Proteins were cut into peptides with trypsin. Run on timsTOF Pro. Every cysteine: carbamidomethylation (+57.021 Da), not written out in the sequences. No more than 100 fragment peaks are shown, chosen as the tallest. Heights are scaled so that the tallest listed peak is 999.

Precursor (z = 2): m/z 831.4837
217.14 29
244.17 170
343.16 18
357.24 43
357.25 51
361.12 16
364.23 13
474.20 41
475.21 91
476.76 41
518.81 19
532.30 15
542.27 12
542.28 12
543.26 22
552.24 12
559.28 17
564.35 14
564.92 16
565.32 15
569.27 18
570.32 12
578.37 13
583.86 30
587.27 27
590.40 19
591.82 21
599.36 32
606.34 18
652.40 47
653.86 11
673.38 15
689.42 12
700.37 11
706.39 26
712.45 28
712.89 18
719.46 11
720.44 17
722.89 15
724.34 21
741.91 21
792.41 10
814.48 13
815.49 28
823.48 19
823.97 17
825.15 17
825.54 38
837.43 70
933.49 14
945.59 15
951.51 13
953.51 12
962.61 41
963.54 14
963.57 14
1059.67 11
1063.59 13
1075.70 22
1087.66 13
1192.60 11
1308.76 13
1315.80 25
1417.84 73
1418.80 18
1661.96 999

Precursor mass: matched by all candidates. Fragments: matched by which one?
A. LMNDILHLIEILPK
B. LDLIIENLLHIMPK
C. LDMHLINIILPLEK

Answer: A, LMNDILHLIEILPK. The number of matched b and y ions is 14 for A, 2 for B and 5 for C.

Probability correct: 99%
Identified fragments: 217.14 a2, 244.17 y2, 343.16 int. NDI, 357.25 y3, 361.12 int. MND, 364.23 int. ILH, 474.20 b4, 532.30 b9²⁺, 569.27 b5-H2O, 652.40 y11²⁺, 700.37 b6, 712.45 y6, 825.54 y7, 837.43 b7, 933.49 b8-NH3, 945.59 y8-NH3, 962.61 y8, 1063.59 b9, 1075.70 y9, 1417.84 y12, 1418.80 b12, 1661.96 precursor